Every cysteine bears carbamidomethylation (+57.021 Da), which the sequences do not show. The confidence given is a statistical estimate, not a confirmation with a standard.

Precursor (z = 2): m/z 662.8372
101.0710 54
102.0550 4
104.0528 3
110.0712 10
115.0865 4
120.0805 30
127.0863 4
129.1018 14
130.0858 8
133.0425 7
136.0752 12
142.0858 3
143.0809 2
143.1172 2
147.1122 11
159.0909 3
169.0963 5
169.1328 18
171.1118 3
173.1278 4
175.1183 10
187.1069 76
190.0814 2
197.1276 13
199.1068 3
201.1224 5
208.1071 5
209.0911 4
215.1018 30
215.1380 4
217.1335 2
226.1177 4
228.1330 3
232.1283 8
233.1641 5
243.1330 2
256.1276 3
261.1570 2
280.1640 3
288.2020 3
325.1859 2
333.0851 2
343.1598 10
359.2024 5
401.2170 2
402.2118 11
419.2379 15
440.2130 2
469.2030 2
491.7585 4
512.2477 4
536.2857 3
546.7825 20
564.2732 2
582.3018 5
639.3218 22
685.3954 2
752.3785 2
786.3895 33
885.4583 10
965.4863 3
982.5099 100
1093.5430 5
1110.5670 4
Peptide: DVQPVFGYPFR, 99%
Elemental formula: C64H89N15O16; Theoretical neutral mass: 1323.6612 Da; Error: -1.0 ppm; Explained intensity: 73%; Bonds covered: 8 of 10; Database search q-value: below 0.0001; Protein match: Synaptophysin-like 2a (sypl2a, A0A671UBG5); Residues: 60-70; Taxon: Sparus aurata; Measured neutral mass: 1323.660 Da; Order not shown by the fragments: D1-V2, P9-F10
Peaks accounted for: Q immonium = 101.0710, F immonium = 120.0805, Y immonium = 136.0752, internal-PV-CO = 169.1328, y1 = 175.1183, a2 = 187.1069, internal-PV = 197.1276, b2 = 215.1018, internal-QP = 226.1177, internal-VQ = 228.1330, internal-VQP = 325.1859, b3 = 343.1598, internal-PVFG = 401.2170, y3-NH3 = 402.2118, y3 = 419.2379, b4 = 440.2130, y8^2+ = 491.7585, y4 = 582.3018, y5 = 639.3218, y6 = 786.3895, y7 = 885.4583, y8-NH3 = 965.4863, y8 = 982.5099, y9-NH3 = 1093.5430, y9 = 1110.5670

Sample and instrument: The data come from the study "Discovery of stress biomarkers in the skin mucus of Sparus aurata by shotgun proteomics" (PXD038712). Sample: Sparus aurata. The sample: material: skin mucus; treatment: repeated net-handling. Enzymatic digestion was performed using trypsin. Mass spectrometer used: Q Exactive.